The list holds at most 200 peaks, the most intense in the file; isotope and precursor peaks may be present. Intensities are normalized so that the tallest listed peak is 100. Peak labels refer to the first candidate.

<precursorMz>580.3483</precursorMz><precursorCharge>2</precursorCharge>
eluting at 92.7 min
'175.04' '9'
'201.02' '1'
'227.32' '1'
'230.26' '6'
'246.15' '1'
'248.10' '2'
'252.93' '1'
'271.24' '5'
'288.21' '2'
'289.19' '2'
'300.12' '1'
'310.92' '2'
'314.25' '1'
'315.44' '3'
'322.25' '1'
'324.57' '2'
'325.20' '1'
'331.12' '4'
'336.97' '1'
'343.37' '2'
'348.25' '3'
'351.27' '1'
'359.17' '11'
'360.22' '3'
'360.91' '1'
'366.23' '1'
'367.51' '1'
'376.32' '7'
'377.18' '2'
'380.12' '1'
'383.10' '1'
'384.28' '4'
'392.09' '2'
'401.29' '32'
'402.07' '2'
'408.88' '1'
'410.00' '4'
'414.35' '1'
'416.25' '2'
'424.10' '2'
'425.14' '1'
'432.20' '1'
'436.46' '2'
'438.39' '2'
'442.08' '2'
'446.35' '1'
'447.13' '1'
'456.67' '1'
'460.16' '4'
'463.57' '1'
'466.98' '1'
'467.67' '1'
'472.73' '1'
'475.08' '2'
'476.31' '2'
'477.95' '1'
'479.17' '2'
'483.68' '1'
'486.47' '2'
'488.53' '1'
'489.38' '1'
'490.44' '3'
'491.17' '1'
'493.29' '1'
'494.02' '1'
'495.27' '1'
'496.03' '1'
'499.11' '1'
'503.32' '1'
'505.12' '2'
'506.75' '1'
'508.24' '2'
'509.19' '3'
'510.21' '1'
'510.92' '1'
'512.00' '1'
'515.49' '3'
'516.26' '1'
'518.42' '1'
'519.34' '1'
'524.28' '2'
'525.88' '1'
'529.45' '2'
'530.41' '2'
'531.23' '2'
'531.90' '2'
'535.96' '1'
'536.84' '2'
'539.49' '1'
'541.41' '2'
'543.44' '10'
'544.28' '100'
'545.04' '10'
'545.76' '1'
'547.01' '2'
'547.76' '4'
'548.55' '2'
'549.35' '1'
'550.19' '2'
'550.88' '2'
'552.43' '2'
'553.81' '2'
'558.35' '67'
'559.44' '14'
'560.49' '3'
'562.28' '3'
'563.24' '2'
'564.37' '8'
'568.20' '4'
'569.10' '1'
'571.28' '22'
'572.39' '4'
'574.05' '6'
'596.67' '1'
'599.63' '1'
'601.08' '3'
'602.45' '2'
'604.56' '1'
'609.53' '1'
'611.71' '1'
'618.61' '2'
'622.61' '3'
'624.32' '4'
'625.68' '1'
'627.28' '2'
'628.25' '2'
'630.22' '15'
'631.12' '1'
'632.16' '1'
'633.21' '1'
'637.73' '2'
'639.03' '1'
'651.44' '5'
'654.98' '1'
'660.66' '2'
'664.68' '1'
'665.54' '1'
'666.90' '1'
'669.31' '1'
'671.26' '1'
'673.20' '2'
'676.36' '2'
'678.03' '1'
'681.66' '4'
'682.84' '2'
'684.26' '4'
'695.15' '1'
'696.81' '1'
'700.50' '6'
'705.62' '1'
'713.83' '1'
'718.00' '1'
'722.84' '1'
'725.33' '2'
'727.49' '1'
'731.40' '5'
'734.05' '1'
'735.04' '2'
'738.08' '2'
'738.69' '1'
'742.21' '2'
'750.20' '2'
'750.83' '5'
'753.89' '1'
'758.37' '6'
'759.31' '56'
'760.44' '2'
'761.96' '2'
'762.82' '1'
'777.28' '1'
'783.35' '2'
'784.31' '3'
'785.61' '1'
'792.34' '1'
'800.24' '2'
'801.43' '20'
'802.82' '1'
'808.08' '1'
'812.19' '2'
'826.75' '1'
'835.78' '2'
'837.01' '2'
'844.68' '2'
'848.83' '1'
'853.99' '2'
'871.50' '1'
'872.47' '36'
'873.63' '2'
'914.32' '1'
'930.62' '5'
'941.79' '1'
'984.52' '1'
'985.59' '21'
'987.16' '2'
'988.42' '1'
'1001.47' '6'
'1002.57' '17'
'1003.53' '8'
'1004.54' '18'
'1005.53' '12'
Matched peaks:
175.04 y1
288.21 y2
331.12 a1
359.17 b1
360.22 b1 M+1
401.29 y3
460.16 b2
571.28 p-H2O++
630.22 b4
631.12 b4 M+1
700.50 y6
731.40 a5
759.31 b5
760.44 b5 M+1
801.43 y7
872.47 b6
873.63 b6 M+1
985.59 b7
Match: [+229.1629]-ETVAELLR 99%
Mods: a TMT 6/10/11-plex tag on the N-terminus | Cleavages seen: 6 of 7 | Observed mass: 1158.682 Da

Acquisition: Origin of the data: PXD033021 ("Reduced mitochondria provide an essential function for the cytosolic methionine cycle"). Taxon: Paratrimastix pyriformis. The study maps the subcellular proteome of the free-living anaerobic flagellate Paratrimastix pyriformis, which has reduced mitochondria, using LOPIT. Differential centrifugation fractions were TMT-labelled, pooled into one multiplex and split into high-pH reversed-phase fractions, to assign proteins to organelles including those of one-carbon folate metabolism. Conditions of this sample: material: cells; tmt channels: differential centrifugation subcellular fractions (LOPIT). Digestion was done with trypsin. Mass spectrometer: Orbitrap Fusion. Fragmentation method: CID. The fragment scans are low resolution (about ±0.5 m/z).